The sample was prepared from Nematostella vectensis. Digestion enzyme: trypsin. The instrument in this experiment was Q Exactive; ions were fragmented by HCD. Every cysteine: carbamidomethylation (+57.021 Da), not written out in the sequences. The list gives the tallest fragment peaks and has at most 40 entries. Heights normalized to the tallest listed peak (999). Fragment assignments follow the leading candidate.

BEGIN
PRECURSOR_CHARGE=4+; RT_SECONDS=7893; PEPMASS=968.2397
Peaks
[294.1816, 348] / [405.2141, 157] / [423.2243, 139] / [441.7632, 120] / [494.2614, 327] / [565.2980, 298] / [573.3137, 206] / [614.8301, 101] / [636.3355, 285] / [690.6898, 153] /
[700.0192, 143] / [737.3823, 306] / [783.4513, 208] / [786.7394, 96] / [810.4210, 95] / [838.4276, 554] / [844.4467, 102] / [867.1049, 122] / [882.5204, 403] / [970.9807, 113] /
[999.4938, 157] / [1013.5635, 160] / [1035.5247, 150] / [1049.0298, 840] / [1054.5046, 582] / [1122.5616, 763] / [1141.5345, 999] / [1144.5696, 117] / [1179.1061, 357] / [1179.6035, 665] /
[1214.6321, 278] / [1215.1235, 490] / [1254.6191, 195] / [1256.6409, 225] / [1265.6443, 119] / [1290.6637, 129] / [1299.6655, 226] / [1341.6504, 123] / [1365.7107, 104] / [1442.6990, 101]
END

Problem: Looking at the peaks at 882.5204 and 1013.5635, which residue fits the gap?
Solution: For a gap of 131.0431, the match is methionine (M), with residue mass 131.0405.

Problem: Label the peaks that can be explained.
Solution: y2 294.1816, y3-H2O 405.2141, y3 423.2243, b8++ 441.7632, y4 494.2614, y5 565.2980, b5 573.3137, b11++ 614.8301, y6 636.3355, y7 737.3823, b7 783.4513, y8 838.4276, b8 882.5204, b16++ 970.9807, b17++ 999.4938, b9 1013.5635, b18++ 1049.0298, y10 1054.5046, b19++ 1122.5616, y11 1141.5345, b20++ 1179.1061, b20++ isotope 1179.6035, b21++ 1214.6321, b21++ isotope 1215.1235, y12 1254.6191, b22-NH3++ 1256.6409, b23-H2O++ 1299.6655, y13 1341.6504, y14 1442.6990

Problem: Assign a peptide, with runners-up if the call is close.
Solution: RPYGVPLVMQSFNWQHGVFLATSLSSETTAAAEFK (confident)

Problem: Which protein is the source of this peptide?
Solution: phosphoenolpyruvate carboxykinase (GTP) (NEMVEDRAFT_v1g166171, A7S417), residues 437 to 471; it is shared, with other genes numbering 1.

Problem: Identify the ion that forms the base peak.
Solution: What appears at m/z 1141.5345 is y11, namely the last 11 residues (SSETTAAAEFK), charge 1+.